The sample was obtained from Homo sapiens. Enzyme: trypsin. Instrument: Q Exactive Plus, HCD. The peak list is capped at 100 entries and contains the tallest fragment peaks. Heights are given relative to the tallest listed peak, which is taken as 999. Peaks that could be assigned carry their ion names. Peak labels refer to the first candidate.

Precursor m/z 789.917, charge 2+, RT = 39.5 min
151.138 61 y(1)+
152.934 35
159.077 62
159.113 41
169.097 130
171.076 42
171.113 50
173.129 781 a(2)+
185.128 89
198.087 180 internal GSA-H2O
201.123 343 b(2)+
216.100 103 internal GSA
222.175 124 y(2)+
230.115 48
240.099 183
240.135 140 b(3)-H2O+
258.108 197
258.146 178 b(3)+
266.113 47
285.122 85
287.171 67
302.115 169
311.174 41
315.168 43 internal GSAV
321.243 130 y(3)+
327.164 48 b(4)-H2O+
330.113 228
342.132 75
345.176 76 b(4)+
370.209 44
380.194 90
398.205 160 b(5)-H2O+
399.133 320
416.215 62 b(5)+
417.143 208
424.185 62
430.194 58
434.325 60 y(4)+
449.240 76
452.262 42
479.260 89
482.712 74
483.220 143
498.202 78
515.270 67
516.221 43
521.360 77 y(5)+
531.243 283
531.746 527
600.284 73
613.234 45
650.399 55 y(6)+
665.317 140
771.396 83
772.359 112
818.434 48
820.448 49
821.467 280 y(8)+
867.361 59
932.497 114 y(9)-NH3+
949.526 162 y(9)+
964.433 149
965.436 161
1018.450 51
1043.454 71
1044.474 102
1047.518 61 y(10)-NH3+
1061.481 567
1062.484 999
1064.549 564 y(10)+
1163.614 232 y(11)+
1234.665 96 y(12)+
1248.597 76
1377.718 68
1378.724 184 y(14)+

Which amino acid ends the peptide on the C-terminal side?
That is lysine (K).

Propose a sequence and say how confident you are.
1) SIGSAVDQGNESIVAK[Label:2H(4)] [very strong, 99%]

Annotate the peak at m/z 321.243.
The peak at m/z 321.243 comes from y(3)+, that is, the last 3 residues (VAK), charge 1+.

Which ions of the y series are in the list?
y1, y2, y3, y4, y5, y6, y8, y9, y10, y11, y12 and y14.

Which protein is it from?
Rac GTPase-activating protein 1 (RACGAP1, Q9H0H5), residues 203 to 218.

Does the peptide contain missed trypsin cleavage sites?
Missed sites: 0.